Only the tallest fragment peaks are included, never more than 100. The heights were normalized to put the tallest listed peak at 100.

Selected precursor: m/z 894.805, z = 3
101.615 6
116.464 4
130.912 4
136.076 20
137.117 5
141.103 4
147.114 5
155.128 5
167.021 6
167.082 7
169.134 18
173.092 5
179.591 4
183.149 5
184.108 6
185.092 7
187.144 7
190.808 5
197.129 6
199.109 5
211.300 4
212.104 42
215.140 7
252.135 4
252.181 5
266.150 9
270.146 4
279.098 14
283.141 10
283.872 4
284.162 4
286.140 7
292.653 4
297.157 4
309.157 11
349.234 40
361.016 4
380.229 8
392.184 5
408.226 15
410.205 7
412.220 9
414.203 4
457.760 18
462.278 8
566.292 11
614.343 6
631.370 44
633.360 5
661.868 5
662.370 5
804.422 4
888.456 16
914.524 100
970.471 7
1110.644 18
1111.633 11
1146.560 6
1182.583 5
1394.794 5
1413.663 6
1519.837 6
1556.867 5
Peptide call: YDIPATAATATSPTPNPVPSVPANPPK(+8) - 90%
Molecular formula: C114[13C]6H188N28[15N]2O39
Monoisotopic mass: 2681.3792 Da
Cleavages seen: 9 of 26
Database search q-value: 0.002
Organism: Homo sapiens
Measured neutral mass: 2681.393 Da
Stretches of unproven order: Y1-D2, P4-S12, P13-N16, P17-V18, P19-V21, P22-N24
Ions assigned: 136.076 = immonium Y; 137.117 = y1-H2O; 155.128 = y1; 167.082 = int(SP-H2O); 169.134 = int(PV-CO); 173.092 = int(AT); 184.108 = int(PN-CO); 185.092 = int(SP); 197.129 = int(PV); 199.109 = int(PT); 212.104 = int(PN); 252.135 = int(PAT-H2O); 252.181 = y2; 266.150 = int(VPS-H2O); 270.146 = int(PAT); 279.098 = b2; 283.141 = int(PAN); 284.162 = int(VPS); 286.140 = int(TSP); 309.157 = int(PNP); 349.234 = y3; 392.184 = b3; 408.226 = int(PNPV); 410.205 = int(PTPN); 412.220 = int(PATAA); 457.760 = y9++; 566.292 = int(PSVPAN); 614.343 = y6-NH3; 631.370 = y6; 914.524 = y9; 1110.644 = y11; 1519.837 = y15

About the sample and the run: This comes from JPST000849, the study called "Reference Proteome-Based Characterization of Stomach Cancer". The sample analysed here came from Homo sapiens. Recorded for this sample: strain: SNU-16; material: cells; health: stomach cancer; fraction: fraction 6. Proteins were subjected to digestion with trypsin. Run on Q Exactive, fragmented with HCD.